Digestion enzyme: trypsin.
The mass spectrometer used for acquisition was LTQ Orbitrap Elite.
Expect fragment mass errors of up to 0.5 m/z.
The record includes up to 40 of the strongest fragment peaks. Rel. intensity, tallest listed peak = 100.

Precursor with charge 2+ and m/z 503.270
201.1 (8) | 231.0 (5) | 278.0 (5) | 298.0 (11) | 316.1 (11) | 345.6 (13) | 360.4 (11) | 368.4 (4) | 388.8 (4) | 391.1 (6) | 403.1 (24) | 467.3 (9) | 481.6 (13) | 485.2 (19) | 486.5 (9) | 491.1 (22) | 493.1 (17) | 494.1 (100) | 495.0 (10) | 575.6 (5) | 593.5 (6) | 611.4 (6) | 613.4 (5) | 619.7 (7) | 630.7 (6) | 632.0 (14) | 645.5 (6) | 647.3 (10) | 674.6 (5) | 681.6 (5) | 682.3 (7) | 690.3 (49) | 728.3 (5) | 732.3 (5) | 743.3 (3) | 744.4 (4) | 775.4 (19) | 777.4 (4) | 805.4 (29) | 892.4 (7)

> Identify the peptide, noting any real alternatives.
LSDPSDLPR[+6.0201] [very high, 99%]

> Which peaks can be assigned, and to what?
494.1 (precursor-H2O++), 690.3 (y6), 805.4 (y7), 403.1 (y7++), 345.6 (y6++), 298.0 (b3-H2O), 316.1 (b3), 201.1 (b2), 892.4 (y8), 391.1 (y3), 728.3 (b7), 278.0 (y2)